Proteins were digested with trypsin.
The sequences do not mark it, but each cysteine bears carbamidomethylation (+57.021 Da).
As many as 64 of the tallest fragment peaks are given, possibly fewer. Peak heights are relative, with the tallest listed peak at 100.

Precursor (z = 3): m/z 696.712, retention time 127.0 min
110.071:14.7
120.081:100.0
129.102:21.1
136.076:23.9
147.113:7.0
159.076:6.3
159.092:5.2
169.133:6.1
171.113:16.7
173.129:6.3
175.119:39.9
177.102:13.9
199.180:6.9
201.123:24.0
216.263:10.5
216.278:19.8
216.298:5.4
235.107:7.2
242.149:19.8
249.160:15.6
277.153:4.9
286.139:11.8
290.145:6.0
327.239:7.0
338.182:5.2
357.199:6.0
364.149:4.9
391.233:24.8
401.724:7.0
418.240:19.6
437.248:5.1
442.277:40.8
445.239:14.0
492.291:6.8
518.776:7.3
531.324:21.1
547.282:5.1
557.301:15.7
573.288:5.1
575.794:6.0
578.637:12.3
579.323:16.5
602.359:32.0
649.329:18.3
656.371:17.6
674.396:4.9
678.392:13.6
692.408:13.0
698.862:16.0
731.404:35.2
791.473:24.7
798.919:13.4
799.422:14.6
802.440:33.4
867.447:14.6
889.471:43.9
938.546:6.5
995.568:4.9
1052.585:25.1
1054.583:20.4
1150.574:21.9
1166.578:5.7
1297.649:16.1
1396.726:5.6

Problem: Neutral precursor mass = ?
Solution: M = (m/z − 1.00728) × 3 = 2087.114 Da.

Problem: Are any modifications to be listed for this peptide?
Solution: No modifications to list.

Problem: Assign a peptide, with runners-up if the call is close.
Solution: IGAIHSIVFGGFSAEALKDR [99%]

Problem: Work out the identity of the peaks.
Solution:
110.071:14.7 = immonium H
120.081:100.0 = immonium F
129.102:21.1 = unassigned
136.076:23.9 = unassigned
147.113:7.0 = unassigned
159.076:6.3 = internal SA
159.092:5.2 = unassigned
169.133:6.1 = unassigned
171.113:16.7 = b2
173.129:6.3 = internal SI-CO
175.119:39.9 = y1
177.102:13.9 = unassigned
199.180:6.9 = unassigned
201.123:24.0 = internal SI
216.263:10.5 = unassigned
216.278:19.8 = unassigned
216.298:5.4 = unassigned
235.107:7.2 = internal FS
242.149:19.8 = b3
249.160:15.6 = unassigned
277.153:4.9 = unassigned
286.139:11.8 = unassigned
290.145:6.0 = y2
327.239:7.0 = unassigned
338.182:5.2 = internal IHS
357.199:6.0 = y6-H2O^2
364.149:4.9 = unassigned
391.233:24.8 = unassigned
401.724:7.0 = y7^2
418.240:19.6 = y3
437.248:5.1 = internal HSIV
442.277:40.8 = unassigned
445.239:14.0 = y8^2
492.291:6.8 = b5
518.776:7.3 = y9^2
531.324:21.1 = y4
547.282:5.1 = y10^2
557.301:15.7 = unassigned
573.288:5.1 = unassigned
575.794:6.0 = y11^2
578.637:12.3 = unassigned
579.323:16.5 = b6
602.359:32.0 = y5
649.329:18.3 = y12^2
656.371:17.6 = unassigned
674.396:4.9 = b7-H2O
678.392:13.6 = unassigned
692.408:13.0 = b7
698.862:16.0 = y13^2
731.404:35.2 = y6
791.473:24.7 = b8
798.919:13.4 = y15^2
799.422:14.6 = y15^2 M+1
802.440:33.4 = y7
867.447:14.6 = y16^2
889.471:43.9 = y8
938.546:6.5 = b9
995.568:4.9 = b10
1052.585:25.1 = b11
1054.583:20.4 = unassigned
1150.574:21.9 = y11
1166.578:5.7 = unassigned
1297.649:16.1 = y12
1396.726:5.6 = y13

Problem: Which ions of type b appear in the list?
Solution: b2, b3, b5, b6, b7, b8, b9, b10 and b11.

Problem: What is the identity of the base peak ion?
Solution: At m/z 120.081: immonium F, corresponding to the immonium ion of phenylalanine.